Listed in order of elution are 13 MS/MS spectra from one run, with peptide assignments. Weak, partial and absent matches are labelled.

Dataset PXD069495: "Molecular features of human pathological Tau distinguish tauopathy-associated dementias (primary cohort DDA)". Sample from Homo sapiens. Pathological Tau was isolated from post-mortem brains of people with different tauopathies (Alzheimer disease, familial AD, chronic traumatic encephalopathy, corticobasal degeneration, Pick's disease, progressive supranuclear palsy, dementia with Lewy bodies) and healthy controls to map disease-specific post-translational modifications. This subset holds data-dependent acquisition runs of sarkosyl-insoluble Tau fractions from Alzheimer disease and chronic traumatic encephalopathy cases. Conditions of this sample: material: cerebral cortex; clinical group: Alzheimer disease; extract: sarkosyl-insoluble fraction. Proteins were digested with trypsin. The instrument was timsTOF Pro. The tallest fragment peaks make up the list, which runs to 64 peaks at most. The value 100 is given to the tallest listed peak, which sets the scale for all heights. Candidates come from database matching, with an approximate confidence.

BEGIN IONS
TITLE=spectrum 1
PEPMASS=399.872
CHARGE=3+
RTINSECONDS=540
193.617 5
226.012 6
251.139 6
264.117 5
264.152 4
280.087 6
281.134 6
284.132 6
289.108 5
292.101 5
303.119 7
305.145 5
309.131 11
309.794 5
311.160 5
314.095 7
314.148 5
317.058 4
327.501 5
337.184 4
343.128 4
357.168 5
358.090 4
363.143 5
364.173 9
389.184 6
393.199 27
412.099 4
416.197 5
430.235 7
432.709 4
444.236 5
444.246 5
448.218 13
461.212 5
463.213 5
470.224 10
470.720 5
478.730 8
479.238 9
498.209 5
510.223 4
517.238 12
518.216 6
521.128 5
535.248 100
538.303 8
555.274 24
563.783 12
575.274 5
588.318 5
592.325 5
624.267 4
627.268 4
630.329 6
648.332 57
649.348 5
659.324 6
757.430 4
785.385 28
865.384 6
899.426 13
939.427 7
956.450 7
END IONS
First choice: AGLGNHLSGSER
How sure: 99%
Molecular formula: C48H80N18O18 | Precursor neutral mass: 1196.594 Da
Fragment assignments: int(GNH) (309.131), y7^2+ (393.199), y4 (448.218), y9^2+ (478.730), y5-H2O (517.238), y5-NH3 (518.216), y5 (535.248), y11-NH3^2+ (555.274), y11^2+ (563.783), y6 (648.332), y7 (785.385), y8 (899.426), y9-NH3 (939.427), y9 (956.450)

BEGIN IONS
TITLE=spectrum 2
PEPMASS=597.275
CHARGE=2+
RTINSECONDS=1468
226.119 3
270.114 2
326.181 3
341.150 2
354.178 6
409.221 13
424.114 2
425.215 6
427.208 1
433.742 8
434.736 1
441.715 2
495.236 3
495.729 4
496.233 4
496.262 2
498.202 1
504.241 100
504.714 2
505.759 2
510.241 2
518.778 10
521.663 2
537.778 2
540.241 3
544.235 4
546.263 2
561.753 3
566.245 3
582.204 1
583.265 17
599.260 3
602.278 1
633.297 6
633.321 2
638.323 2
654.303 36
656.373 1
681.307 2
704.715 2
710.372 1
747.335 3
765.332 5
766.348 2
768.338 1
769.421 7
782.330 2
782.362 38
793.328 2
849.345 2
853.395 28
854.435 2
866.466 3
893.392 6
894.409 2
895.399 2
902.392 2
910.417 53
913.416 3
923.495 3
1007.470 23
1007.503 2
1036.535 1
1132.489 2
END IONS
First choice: ADPGAQAC[Propionamide]FSR
How sure: 99%
Molecular formula: C49H76N16O17S | Precursor neutral mass: 1192.535 Da
Fragment assignments: int(PGA) (226.119), b4 (341.150), int(PGAQ) (354.178), y3 (409.221), int(PGAQA) (425.215), y7^2+ (427.208), y9-H2O^2+ (495.236), y9-NH3^2+ (495.729), y9-NH3^2+ M+1 (496.233), y9^2+ (504.241), b6 (540.241), y10^2+ (561.753), y4-NH3 (566.245), y4 (583.265), int(PGAQAC[Propionamide]) (599.260), y5 (654.303), y6-NH3 (765.332), y6 (782.362), y7 (853.395), y8-NH3 (893.392), y8 (910.417), y9 (1007.470)

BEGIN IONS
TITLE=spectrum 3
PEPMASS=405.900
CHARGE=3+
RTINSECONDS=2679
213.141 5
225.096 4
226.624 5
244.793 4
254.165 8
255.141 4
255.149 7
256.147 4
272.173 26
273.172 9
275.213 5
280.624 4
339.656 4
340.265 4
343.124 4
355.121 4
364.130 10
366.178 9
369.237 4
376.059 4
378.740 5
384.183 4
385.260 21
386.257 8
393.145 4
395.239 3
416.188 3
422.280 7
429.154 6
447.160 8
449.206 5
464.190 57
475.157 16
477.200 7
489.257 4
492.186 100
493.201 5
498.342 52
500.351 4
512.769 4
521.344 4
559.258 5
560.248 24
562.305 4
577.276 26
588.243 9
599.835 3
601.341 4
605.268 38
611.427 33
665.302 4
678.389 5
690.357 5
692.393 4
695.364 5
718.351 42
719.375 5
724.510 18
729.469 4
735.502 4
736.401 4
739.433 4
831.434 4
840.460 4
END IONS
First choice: [Glu->pyro-Glu]-EQDHIIIIPR
How sure: 70%
Precursor neutral mass: 1214.678 Da
Fragment assignments: y2-NH3 (255.149), y2 (272.173), b3 (355.121), int(DHI) (366.178), y3 (385.260), a4 (464.190), b4-NH3 (475.157), b4 (492.186), y4 (498.342), a5 (577.276), b5-NH3 (588.243), b5 (605.268), y5 (611.427), a6 (690.357), b6 (718.351), y6 (724.510), b7 (831.434)

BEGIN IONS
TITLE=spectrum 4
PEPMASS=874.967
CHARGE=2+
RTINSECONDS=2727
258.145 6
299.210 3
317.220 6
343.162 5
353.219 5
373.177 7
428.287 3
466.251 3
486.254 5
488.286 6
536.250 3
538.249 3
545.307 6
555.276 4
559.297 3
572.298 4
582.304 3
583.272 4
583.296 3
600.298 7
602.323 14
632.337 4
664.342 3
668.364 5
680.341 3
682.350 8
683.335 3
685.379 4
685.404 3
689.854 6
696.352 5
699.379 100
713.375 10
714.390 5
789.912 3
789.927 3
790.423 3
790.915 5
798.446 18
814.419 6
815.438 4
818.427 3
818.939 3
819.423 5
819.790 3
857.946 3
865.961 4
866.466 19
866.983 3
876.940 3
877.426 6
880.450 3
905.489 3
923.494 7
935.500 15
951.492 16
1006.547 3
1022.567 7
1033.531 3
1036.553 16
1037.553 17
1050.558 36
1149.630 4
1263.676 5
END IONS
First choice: IGSLDNITHVPGGGNK[Acetyl]K
How sure: 85%
Molecular formula: C75H125N23O25 | Precursor neutral mass: 1747.919 Da
Fragment assignments: b3 (258.145), y2-H2O (299.210), y2 (317.220), int(LDN) (343.162), b4-H2O (353.219), b5 (486.254), y4 (488.286), y5 (545.307), b6-NH3 (583.272), b6 (600.298), y6 (602.323), y12^2+ (632.337), y7-NH3 (682.350), y13^2+ (689.854), b7-NH3 (696.352), y7 (699.379), b7 (713.375), y15^2+ (789.912), y8 (798.446), b8 (814.419), y16^2+ (818.427), precursor-H2O^2+ (865.961), precursor-NH3^2+ (866.466), a9 (923.494), y9 (935.500), b9 (951.492), a10 (1022.567), b10-NH3 (1033.531), y10 (1036.553), y10 M+1 (1037.553), b10 (1050.558), y11 (1149.630), y12 (1263.676)

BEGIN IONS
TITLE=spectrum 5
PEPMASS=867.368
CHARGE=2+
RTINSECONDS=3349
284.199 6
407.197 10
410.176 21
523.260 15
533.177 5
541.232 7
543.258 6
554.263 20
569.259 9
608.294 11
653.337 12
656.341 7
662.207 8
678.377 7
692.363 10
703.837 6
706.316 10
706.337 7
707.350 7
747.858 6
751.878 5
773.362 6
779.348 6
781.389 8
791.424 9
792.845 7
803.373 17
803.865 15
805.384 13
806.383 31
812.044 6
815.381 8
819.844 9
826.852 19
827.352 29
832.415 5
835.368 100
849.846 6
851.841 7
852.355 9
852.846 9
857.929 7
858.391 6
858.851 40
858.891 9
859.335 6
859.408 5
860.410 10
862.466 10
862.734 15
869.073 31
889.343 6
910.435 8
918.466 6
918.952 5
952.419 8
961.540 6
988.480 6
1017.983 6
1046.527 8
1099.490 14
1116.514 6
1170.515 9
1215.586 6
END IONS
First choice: K[Formyl]M[Oxidation]EMEMEQVFEMK
How sure: 25%
Alternatives: [Formyl]-KMEM[Oxidation]EMEQVFEMK, probability 10%
Precursor neutral mass: 1732.721 Da
Fragment assignments under the best match: y3 (407.197), y4 (554.263), y5 (653.337), y6 (781.389), precursor-CH4SO^2+ (835.368), precursor-NH3^2+ (858.851), b7-CH4SO (889.343), y7 (910.435), y9 (1170.515)

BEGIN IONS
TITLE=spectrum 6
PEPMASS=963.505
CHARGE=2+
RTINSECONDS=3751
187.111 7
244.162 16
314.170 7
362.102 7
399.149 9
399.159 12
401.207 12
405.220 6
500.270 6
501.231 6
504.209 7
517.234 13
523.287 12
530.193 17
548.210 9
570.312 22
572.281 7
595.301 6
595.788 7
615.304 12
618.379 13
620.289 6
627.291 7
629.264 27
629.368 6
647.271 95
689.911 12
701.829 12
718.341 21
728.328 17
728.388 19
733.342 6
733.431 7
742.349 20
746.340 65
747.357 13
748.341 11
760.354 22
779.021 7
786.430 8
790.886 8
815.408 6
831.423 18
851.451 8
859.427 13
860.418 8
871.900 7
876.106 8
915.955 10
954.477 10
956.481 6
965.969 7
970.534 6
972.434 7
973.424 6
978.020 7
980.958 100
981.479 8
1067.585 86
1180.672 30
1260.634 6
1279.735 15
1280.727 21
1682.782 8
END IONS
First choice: VMDDSVVIPSHQVSTLAK
How sure: 90%
Molecular formula: C83H140N22O28S | Precursor neutral mass: 1924.995 Da
Fragment assignments: int(MDD) (362.102), int(DSVV) (401.207), b5-H2O (530.193), b5 (548.210), y6 (618.379), b6-H2O (629.264), b6 (647.271), y13^2+ (689.911), a7 (718.341), b7-H2O (728.328), y14^2+ (733.431), b7 (746.340), b8 (859.427), b9 (956.481), y9 (970.534), y10 (1067.585), y11 (1180.672), y12 (1279.735)

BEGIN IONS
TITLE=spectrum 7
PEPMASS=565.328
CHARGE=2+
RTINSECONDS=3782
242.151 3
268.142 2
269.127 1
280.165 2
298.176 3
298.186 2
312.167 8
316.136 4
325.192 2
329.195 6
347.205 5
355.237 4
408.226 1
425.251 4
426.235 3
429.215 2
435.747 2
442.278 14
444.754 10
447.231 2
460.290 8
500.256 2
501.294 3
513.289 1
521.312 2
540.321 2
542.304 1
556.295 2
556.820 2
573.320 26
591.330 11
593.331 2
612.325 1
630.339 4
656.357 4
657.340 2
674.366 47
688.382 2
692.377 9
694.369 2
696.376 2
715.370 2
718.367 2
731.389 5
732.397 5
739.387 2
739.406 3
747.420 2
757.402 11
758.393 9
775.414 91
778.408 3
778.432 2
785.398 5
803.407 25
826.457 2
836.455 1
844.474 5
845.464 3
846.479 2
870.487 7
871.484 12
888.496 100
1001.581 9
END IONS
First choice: unassigned
Precursor neutral mass: 1128.641 Da

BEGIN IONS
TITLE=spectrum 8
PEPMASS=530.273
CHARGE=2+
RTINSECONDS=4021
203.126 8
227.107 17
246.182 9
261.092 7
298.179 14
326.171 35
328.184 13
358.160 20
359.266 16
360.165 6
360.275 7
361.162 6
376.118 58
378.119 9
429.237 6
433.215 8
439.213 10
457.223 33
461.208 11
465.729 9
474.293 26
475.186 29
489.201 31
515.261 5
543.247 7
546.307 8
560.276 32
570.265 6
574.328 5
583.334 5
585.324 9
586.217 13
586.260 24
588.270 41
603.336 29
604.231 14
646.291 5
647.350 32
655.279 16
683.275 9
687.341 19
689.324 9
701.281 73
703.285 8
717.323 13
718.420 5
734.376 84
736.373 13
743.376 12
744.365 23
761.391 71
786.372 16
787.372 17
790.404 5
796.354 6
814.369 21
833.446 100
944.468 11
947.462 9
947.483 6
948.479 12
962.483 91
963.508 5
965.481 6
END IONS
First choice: PEVMEDLVK
How sure: 99%
Molecular formula: C46H78N10O16S | Precursor neutral mass: 1058.531 Da
Fragment assignments: b2 (227.107), y2 (246.182), int(ME) (261.092), a3 (298.179), b3 (326.171), int(EDL) (358.160), y3 (359.266), int(MED) (376.118), y4 (474.293), int(VMED) (475.186), int(EVME) (489.201), y5-H2O (585.324), b5 (586.260), y5 (603.336), b6-H2O (683.275), b6 (701.281), y6 (734.376), a7 (786.372), b7-H2O (796.354), b7 (814.369), y7 (833.446), y8-H2O (944.468), y8 (962.483)

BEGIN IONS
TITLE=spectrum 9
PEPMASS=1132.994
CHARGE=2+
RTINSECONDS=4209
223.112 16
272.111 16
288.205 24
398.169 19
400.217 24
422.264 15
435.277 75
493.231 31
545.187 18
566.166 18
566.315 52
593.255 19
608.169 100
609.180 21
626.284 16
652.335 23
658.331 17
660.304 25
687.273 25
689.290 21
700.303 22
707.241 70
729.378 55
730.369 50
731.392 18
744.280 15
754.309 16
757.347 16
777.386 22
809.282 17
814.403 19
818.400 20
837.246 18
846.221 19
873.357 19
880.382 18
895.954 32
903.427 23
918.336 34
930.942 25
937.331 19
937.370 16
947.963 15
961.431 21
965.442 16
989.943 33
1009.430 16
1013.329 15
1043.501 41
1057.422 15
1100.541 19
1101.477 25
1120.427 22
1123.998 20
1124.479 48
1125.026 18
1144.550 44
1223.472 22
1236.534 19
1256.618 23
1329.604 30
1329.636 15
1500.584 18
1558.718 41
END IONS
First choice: [Formyl]-DMGEM[Oxidation]VTQGQTDAQYMFLR
How sure: 50%
Alternatives: [Formyl]-DM[Oxidation]GEMVTQGQTDAQYMFLR, probability 35%
Precursor neutral mass: 2263.973 Da
Fragment assignments under the best match: y2 (288.205), y3 (435.277), y4 (566.315), b5 (608.169), b6 (707.241), y5 (729.378), b8-H2O (918.336), y8 (1043.501), precursor-H2O^2+ (1123.998), precursor-NH3^2+ (1124.479), y9 (1144.550), y11 (1329.636), y13 (1558.718)

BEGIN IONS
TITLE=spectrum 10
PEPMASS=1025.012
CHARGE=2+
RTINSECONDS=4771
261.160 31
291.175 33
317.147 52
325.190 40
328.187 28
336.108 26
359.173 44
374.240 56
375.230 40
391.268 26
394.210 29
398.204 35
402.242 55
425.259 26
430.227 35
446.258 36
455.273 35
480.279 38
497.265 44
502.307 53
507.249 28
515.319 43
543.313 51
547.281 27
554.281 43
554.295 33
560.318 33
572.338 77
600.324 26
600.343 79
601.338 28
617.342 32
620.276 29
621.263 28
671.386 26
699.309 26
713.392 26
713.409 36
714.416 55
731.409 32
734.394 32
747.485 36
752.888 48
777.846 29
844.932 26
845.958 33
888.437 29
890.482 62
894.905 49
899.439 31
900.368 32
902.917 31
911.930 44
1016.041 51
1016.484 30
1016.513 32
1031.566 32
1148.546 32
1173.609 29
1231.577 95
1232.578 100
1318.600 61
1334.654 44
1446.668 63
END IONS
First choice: LLFQTQSPEEMQGWINK
How sure: 99%
Molecular formula: C92H141N23O28S | Precursor neutral mass: 2048.009 Da
Fragment assignments: y2 (261.160), int(TQS) (317.147), b3 (374.240), b4 (502.307), y4 (560.318), y5-NH3 (600.324), y5 (617.342), b6-H2O (713.392), b6 (731.409), y15-H2O^2+ (902.917), y15^2+ (911.930), precursor-NH3^2+ (1016.484), y10 (1231.577), y10 M+1 (1232.578), y11 (1318.600), y12 (1446.668)

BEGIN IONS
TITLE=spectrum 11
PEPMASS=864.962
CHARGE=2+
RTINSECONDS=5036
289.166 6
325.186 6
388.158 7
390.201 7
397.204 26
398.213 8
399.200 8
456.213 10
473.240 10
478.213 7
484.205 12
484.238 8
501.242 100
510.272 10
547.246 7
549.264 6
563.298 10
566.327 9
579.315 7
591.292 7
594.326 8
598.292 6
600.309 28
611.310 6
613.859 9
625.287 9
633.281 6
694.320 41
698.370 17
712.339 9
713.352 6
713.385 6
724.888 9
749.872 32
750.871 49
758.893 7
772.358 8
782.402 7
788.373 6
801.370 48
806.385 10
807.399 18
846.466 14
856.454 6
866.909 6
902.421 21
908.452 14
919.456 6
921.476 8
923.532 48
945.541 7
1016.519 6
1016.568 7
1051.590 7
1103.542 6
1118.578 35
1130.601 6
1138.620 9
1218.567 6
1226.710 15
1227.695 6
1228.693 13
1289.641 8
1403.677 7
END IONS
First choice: IGSFWSQPLLVPDNR
How sure: 99%
Molecular formula: C80H121N21O22 | Precursor neutral mass: 1727.909 Da
Fragment assignments: y4 (501.242), a5 (563.298), b5 (591.292), y5 (600.309), b7-H2O (788.373), b7 (806.385), y8 (923.532), b9 (1016.519), y9 (1051.590), y10 (1138.620)

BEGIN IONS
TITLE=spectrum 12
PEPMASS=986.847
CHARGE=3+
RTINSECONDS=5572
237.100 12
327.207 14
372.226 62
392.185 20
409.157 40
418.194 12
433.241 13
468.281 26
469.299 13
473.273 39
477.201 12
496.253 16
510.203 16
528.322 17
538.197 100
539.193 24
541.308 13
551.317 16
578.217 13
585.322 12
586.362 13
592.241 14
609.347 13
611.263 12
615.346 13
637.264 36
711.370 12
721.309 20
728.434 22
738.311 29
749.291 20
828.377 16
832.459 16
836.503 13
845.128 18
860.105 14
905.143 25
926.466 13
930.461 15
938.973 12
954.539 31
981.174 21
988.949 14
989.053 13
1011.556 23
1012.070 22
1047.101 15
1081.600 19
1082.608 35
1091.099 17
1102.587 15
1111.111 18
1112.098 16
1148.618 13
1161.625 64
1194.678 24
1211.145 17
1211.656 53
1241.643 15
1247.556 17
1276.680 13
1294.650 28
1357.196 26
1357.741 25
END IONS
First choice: C[Propionamide]AYEVTQAN[Deamidated]GKWEVLIGSTHILTPQK
How sure: 55%
Precursor neutral mass: 2957.519 Da
Fragment assignments: y3 (372.226), int(YEV) (392.185), b3 (409.157), y4 (473.273), a4 (510.203), b4 (538.197), y10^2+ (541.308), y5 (586.362), b5 (637.264), b6 (738.311), y7 (836.503), y24^3+ (905.143), b16-H2O^2+ (930.461), precursor-NH3^3+ (981.174), y18^2+ (1011.556), y10 (1081.600), y20-NH3^2+ (1102.587), y20^2+ (1111.111), y21^2+ (1161.625), y11 (1194.678), y22^2+ (1211.145), y24^2+ (1357.196)

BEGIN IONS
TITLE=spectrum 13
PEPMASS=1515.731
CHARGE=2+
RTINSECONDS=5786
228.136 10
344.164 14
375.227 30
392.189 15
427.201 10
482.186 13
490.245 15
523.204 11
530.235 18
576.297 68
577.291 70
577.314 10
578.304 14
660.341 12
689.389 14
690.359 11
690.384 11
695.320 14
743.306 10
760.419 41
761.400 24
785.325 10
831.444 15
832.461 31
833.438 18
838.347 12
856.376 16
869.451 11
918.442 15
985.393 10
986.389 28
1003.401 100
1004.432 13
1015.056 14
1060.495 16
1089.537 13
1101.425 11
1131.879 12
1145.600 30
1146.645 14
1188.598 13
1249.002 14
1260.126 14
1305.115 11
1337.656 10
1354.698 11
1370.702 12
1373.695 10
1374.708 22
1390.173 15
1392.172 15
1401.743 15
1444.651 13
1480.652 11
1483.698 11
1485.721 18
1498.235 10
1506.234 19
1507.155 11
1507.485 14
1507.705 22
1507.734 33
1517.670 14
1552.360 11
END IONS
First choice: SYSSSSGSLM[Oxidation]PSLEN[Deamidated]LDLSQVAAISNDLK
How sure: 40%
Alternatives: SYSSSSGSLM[Oxidation]PSLENLDLSQ[Deamidated]VAAISNDLK, probability 15%; SYSSSSGSLM[Oxidation]PSLENLDLSQVAAISNDLK with an M+1 precursor, probability 5%; SYSSSSGSLM[Oxidation]PSLENLDLSQVAAISN[Deamidated]DLK, probability 5%
Precursor neutral mass: 3029.447 Da
Fragment assignments under the best match: y3 (375.227), y5 (576.297), y6 (689.389), y7 (760.419), y8 (831.444), b9-H2O (838.347), b9 (856.376), b10-H2O (985.393), b10 (1003.401), y11 (1145.600), y24^2+ (1260.126)